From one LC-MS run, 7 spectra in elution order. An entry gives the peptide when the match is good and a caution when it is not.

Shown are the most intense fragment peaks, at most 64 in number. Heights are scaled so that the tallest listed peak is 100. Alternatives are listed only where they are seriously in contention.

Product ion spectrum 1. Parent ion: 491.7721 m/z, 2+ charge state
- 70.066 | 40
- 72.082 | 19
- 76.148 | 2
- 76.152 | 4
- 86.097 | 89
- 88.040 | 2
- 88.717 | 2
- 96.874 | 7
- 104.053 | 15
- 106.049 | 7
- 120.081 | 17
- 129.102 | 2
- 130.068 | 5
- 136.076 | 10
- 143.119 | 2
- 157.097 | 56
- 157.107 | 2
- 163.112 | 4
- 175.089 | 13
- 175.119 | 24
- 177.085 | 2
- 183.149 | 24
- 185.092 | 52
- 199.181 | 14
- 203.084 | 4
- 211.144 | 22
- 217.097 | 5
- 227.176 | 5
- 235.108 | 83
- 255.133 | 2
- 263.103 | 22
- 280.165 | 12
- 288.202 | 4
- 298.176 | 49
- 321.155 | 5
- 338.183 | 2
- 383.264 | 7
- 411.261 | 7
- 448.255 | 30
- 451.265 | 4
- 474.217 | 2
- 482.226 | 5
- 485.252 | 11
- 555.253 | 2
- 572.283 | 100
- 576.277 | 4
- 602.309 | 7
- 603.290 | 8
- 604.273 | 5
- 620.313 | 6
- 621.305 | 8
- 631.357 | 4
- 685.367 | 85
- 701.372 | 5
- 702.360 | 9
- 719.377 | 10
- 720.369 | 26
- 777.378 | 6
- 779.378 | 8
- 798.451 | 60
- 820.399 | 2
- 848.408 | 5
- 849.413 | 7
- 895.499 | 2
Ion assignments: 175.119 (y1 +R), 338.183 (y2 +Y), 485.252 (y3 +F), 572.283 (y4 +S), 685.367 (y5 +I), 798.451 (y6 +L), 895.499 (y7 +P), 448.255 (y7++), 185.092 (b2 +SP), 298.176 (b3 +L), 411.261 (b4 +I), 157.107 (y1-H2O), 321.155 (y2-NH3), 555.253 (y4-NH3), 280.165 (b3-H2O), 157.097 (a2), 383.264 (a4), 183.149 (internal PL-CO), 199.181 (internal LI-CO), 211.144 (internal PL), 217.097 (internal SF-H2O), 227.176 (internal LI), 235.108 (internal SF), 70.066 (immonium P), 86.097 (immonium L/I), 120.081 (immonium F), 136.076 (immonium Y)
Matches:
1. SPLISFYR (firm)

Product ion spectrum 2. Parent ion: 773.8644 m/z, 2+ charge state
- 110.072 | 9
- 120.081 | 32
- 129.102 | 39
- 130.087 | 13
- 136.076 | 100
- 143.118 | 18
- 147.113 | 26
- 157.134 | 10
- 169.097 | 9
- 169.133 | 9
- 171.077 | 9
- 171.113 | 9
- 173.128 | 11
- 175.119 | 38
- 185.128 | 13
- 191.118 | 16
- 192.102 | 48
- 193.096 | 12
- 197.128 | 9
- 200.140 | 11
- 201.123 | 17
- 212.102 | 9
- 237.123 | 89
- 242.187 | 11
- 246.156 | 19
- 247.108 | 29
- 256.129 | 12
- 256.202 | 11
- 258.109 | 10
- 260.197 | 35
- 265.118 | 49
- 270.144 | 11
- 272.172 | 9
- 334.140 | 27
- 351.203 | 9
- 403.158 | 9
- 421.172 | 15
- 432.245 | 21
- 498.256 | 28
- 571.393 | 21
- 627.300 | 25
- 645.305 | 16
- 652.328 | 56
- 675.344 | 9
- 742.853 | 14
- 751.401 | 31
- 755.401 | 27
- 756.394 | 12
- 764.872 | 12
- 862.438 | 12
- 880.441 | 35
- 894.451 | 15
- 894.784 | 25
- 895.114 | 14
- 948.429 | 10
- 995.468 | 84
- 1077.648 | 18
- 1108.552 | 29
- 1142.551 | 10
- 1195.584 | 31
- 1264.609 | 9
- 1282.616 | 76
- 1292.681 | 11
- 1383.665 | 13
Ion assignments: 147.113 (y1 +K), 260.197 (y2 +L), 432.245 (y3 +D[Carbamidomethyl]), 652.328 (y5 +YG), 751.401 (y6 +V), 880.441 (y7 +E), 995.468 (y8 +D), 1108.552 (y9 +L), 1195.584 (y10 +S), 1282.616 (y11 +S), 1383.665 (y12 +T), 265.118 (b2 +YT), 129.102 (y1-H2O), 130.087 (y1-NH3), 242.187 (y2-H2O), 862.438 (y7-H2O), 1264.609 (y11-H2O), 247.108 (b2-H2O), 334.140 (b3-H2O), 421.172 (b4-H2O), 237.123 (a2), 173.128 (internal SL-CO), 201.123 (internal SL), 136.076 (immonium Y)
Matches:
1. YTSSLDEVYGD[Carbamidomethyl]LK (tentative)

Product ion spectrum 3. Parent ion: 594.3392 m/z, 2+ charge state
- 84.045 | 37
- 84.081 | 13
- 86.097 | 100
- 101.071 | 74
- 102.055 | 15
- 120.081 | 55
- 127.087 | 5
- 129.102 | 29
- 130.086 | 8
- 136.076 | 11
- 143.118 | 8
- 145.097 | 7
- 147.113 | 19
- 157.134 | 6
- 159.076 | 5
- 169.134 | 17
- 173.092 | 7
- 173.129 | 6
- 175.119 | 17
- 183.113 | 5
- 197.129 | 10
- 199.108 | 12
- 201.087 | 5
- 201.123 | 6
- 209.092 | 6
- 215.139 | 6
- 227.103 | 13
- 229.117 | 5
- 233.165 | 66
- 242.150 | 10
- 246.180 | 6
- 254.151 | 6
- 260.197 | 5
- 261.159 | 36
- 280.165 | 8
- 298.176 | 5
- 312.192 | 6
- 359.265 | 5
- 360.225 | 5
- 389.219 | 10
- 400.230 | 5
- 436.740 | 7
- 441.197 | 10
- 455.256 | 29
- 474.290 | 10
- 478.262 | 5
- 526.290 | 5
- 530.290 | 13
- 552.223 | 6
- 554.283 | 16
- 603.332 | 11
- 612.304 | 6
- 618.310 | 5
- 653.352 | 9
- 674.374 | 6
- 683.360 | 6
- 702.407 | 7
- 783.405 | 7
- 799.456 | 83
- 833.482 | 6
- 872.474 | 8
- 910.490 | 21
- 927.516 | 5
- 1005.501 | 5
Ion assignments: 147.113 (y1 +K), 246.180 (y2 +V), 359.265 (y3 +L), 474.290 (y4 +D), 603.332 (y5 +E), 702.407 (y6 +V), 799.456 (y7 +P), 400.230 (y7++), 927.516 (y8 +Q), 261.159 (b2 +FL), 389.219 (b3 +Q), 129.102 (y1-H2O), 130.086 (y1-NH3), 910.490 (y8-NH3), 455.256 (y8-H2O++), 233.165 (a2), 169.134 (internal PV-CO), 197.129 (internal PV), 201.123 (internal VE-CO), 229.117 (internal VE), 242.150 (internal LQ), 441.197 (internal PVED), 554.283 (internal PVEDL), 653.352 (internal PVEDLV), 84.045 (immonium E-H2O), 84.081 (immonium K-NH3), 86.097 (immonium L/I), 101.071 (immonium Q), 102.055 (immonium E), 120.081 (immonium F)
Matches:
1. FLQPVEDLVK (firm)

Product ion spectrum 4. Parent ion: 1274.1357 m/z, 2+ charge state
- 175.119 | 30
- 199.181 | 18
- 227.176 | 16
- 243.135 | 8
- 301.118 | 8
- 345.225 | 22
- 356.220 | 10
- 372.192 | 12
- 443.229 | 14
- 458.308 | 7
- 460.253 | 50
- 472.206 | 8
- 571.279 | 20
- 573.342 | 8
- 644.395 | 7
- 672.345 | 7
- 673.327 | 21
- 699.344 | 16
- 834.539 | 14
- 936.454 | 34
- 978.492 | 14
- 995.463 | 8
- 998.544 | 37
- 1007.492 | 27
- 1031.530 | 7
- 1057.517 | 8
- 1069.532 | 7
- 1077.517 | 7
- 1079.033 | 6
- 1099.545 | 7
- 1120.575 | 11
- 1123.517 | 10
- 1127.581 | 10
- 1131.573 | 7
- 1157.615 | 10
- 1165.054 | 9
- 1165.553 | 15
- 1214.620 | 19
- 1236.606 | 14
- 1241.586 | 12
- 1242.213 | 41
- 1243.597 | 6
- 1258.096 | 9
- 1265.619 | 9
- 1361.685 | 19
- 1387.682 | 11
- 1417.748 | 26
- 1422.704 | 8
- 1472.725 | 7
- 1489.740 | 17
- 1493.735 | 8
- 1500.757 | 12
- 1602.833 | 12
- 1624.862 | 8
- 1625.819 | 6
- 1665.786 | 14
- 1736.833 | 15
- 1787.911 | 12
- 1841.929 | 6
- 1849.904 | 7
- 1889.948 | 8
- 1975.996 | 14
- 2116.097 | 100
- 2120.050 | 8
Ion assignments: 175.119 (y1 +R), 458.308 (y4 +ALV), 644.395 (y5 +W), 998.544 (y8 +PQE), 1127.581 (y9 +E), 1214.620 (y10 +S), 1361.685 (y11 +F), 1489.740 (y12 +Q), 1602.833 (y13 +L), 1787.911 (y15 +GQ), 1975.996 (y17 +ST), 472.206 (b5), 571.279 (b6 +V), 1057.517 (b11), 672.345 (y11-H2O++), 1472.725 (y12-NH3), 1236.606 (y22-NH3++)
Matches:
1. GGDLEVSTGQLQFSEPQEWALVR via the M+1 peak (firm)

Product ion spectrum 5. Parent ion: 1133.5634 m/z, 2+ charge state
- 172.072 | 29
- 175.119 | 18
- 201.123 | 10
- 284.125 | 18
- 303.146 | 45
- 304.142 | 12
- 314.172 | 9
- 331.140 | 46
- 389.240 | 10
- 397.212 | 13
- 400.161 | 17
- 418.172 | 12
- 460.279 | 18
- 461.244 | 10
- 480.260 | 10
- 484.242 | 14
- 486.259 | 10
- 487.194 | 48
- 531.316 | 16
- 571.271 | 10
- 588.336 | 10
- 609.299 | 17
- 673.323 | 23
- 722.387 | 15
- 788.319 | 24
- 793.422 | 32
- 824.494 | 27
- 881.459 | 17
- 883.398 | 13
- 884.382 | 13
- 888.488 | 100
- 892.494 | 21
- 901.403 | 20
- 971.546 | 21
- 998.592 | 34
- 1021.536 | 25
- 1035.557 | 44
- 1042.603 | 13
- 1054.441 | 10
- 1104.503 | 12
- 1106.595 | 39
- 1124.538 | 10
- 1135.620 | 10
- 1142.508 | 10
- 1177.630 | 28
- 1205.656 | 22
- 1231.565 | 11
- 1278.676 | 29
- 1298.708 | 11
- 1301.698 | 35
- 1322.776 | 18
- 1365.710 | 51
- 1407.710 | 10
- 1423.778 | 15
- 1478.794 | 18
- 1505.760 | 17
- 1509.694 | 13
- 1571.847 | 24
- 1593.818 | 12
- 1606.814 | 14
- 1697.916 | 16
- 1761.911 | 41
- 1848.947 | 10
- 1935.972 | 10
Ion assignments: 389.240 (y3 +LEK), 460.279 (y4 +A), 531.316 (y5 +A), 888.488 (y8 +PM[Oxidation]L), 1035.557 (y9 +F), 1106.595 (y10 +A), 1177.630 (y11 +A), 1278.676 (y12 +T), 1365.710 (y13 +S), 1478.794 (y14 +L), 1593.818 (y15 +D), 1761.911 (y17 +PA), 881.459 (y17++), 1848.947 (y18 +S), 1935.972 (y19 +S), 331.140 (b2 +[Carbamidomethyl]-SW), 418.172 (b3 +S), 788.319 (b7), 901.403 (b8 +L), 1231.565 (b12), 824.494 (y8-CH4SO), 1697.916 (y17-CH4SO), 400.161 (b3-H2O), 487.194 (b4-H2O), 883.398 (b8-H2O), 1142.508 (b11-H2O), 303.146 (a2), 201.123 (internal LS), 284.125 (internal PAD), 314.172 (internal ALE), 397.212 (internal PADL), 484.242 (internal PADLS)
Matches:
1. [Carbamidomethyl]-SWSSPADLSTAAFPM[Oxidation]LAALEK (speculative)

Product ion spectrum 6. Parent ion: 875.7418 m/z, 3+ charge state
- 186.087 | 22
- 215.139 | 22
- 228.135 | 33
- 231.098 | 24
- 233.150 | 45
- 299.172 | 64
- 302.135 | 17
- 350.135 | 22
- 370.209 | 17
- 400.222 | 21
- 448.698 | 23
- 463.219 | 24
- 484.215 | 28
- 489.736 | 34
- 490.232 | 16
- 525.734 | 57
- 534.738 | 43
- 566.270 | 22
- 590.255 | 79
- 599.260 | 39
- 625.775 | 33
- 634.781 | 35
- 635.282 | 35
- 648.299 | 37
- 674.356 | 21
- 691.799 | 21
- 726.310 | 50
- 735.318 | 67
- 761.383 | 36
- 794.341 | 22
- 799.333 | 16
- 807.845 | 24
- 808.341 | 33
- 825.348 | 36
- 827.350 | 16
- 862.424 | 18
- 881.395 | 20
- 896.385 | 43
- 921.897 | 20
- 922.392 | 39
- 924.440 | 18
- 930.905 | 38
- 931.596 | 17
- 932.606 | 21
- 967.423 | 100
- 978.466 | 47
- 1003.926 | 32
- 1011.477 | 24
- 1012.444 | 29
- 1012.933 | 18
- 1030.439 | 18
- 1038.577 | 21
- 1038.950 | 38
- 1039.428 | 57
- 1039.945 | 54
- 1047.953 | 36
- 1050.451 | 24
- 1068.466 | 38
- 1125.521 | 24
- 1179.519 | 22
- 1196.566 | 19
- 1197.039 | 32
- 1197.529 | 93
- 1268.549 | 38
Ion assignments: 233.150 (y2 +LT), 566.270 (b5), 825.348 (b8 +SGD), 896.385 (b9 +A), 448.698 (b9++), 967.423 (b10 +A), 484.215 (b10++), 1068.466 (b11 +T), 534.738 (b11++), 599.260 (b12++ +E), 1268.549 (b13 +A), 634.781 (b13++), 691.799 (b14++ +N), 735.318 (b15++ +S), 930.905 (b18++ +YID), 1012.444 (b19++ +Y), 1047.953 (b20++ +A), 1197.039 (b23++ +INA), 215.139 (y2-H2O), 400.222 (y4-H2O), 862.424 (y8-H2O), 635.282 (b6-H2O), 1050.451 (b11-H2O), 525.734 (b11-H2O++), 590.255 (b12-H2O++), 625.775 (b13-H2O++), 726.310 (b15-H2O++), 807.845 (b16-H2O++), 808.341 (b16-NH3++), 921.897 (b18-H2O++), 922.392 (b18-NH3++), 1003.926 (b19-NH3++), 1038.950 (b20-H2O++), 1039.428 (b20-NH3++), 186.087 (internal AN), 228.135 (internal IN), 231.098 (internal TE), 299.172 (internal AIN), 302.135 (internal ATE), 350.135 (internal DYA), 370.209 (internal AINA), 463.219 (internal IDYA)
Matches:
1. SNH[Carbamidomethyl]GLSGDAATEANSYIDYAINALT (tentative)
2. [Carbamidomethyl]-SNHGLSGDAATEANSYIDYAINALT (speculative)

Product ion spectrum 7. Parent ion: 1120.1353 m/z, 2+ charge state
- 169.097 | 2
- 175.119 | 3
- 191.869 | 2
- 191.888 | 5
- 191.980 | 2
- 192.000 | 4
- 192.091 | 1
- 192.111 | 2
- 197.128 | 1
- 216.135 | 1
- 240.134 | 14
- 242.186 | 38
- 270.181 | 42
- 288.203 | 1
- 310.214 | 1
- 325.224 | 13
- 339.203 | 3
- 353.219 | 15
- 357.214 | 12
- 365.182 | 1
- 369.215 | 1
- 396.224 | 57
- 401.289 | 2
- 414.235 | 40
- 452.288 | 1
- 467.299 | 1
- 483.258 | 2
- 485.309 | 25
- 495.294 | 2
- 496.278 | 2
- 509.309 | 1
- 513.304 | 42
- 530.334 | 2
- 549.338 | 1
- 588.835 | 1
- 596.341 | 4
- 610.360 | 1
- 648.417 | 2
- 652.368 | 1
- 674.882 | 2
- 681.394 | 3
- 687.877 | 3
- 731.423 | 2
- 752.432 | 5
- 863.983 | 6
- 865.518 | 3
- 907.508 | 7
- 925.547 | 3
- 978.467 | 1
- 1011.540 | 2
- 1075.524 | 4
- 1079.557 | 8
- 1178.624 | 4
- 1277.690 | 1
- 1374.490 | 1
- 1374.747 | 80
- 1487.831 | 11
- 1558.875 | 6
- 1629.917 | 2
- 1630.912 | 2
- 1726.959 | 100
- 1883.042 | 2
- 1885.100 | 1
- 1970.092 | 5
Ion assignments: 175.119 (y1 +R), 288.203 (y2 +L), 401.289 (y3 +L), 530.334 (y4 +E), 907.508 (y7 +FMV), 1079.557 (y9 +GD), 1178.624 (y10 +V), 1277.690 (y11 +V), 1374.747 (y12 +P), 687.877 (y12++), 1487.831 (y13 +I), 1558.875 (y14 +A), 1629.917 (y15 +A), 1726.959 (y16 +P), 863.983 (y16++), 1883.042 (y18 +GV), 1970.092 (y19 +S), 270.181 (b2 +[Carbamidomethyl]-IV), 357.214 (b3 +S), 414.235 (b4 +G), 513.304 (b5 +V), 610.360 (b6 +P), 681.394 (b7 +A), 752.432 (b8 +A), 865.518 (b9 +I), 339.203 (b3-H2O), 396.224 (b4-H2O), 495.294 (b5-H2O), 242.186 (a2), 485.309 (a5), 169.097 (internal PA), 197.128 (internal VP), 240.134 (internal PAA), 310.214 (internal IPV), 353.219 (internal PAAI), 549.338 (internal PAAIPV), 1630.912 (y15 isotope)
Matches:
1. [Carbamidomethyl]-IVSGVPAAIPVVGDFMVELLR (fair)

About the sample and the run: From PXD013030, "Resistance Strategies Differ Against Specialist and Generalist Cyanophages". Recorded for this sample: organism: Synechococcus; treatment: cyanophage infection. Proteins were digested with trypsin. The mass spectrometer used was Q Exactive, with HCD as the fragmentation method.